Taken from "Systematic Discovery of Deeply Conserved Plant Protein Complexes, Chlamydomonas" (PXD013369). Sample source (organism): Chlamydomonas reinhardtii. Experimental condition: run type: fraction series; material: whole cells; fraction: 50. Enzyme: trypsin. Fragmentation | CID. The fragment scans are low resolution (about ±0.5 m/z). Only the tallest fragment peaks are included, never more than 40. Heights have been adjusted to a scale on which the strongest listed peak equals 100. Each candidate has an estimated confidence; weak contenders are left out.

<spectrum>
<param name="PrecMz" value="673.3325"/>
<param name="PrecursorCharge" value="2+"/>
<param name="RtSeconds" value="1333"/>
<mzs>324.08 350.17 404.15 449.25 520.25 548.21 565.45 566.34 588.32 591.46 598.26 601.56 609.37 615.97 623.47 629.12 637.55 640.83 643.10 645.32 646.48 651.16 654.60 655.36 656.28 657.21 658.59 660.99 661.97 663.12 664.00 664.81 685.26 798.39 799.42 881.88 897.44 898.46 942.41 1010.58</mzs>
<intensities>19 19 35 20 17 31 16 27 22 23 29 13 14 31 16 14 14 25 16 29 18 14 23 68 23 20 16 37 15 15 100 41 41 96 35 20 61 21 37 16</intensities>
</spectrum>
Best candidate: N[+0.9840]GYLVISGHPC[+57.0215]K (very high)
Molecular formula: C59H92N16O18S
Explained intensity: 50%
Backbone bonds with an ion: 7 of 11
Protein: Eukaryotic translation initiation factor 5A (CHLRE_02g097400v5, A8I297)
Position in protein: 30-41
Taxon: Chlamydomonas reinhardtii
Annotation: 404.15 y3 | 449.25 b4 or y8++ | 520.25 a5 | 548.21 b5 | 598.26 y5 | 615.97 y11++ | 664.00 precursor-H2O++ | 685.26 y6 | 798.39 y7 | 799.42 y7 M+1 | 897.44 y8 | 898.46 y8 M+1 | 942.41 b9 | 1010.58 y9